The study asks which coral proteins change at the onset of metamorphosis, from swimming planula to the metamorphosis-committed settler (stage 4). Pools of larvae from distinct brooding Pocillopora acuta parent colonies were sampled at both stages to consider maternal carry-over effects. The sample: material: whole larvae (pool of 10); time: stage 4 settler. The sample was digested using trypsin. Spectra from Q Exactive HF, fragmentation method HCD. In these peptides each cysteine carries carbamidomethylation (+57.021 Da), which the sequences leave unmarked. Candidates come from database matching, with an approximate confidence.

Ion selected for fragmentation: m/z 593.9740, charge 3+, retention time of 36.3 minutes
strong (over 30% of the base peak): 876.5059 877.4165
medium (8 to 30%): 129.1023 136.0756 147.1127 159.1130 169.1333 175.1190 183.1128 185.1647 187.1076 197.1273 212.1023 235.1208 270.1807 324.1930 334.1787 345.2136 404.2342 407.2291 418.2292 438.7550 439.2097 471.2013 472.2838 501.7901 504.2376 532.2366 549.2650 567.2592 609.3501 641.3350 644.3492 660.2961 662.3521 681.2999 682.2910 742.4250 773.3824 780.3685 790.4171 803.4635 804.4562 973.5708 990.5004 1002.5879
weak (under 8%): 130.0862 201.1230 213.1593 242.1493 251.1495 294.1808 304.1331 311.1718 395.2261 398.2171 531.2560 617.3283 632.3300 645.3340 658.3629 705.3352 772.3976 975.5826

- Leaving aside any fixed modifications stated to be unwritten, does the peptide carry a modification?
  No, nothing to report.

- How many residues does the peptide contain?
  Residues: 15.

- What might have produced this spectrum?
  {"LGTNYLQLPVNCPYK": "near certain"}

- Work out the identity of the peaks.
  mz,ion
147.11,y1
407.23,y3
567.26,y4
681.30,y5
780.37,y6
877.42,y7
439.21,y7^2+
990.50,y8
549.27,b5
662.35,b6
790.42,b7
129.10,y1-18
130.09,y1-17
531.26,b5-18
532.24,b5-17
644.35,b6-18
645.33,b6-17
772.40,b7-18
773.38,b7-17
169.13,internal PV-28
197.13,internal PV
242.15,internal LQ
311.17,internal PVN
471.20,internal PVNC
136.08,imm. Y

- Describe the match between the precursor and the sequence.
  m/z calculated: 593.9748. Resulting error: -1.3 ppm.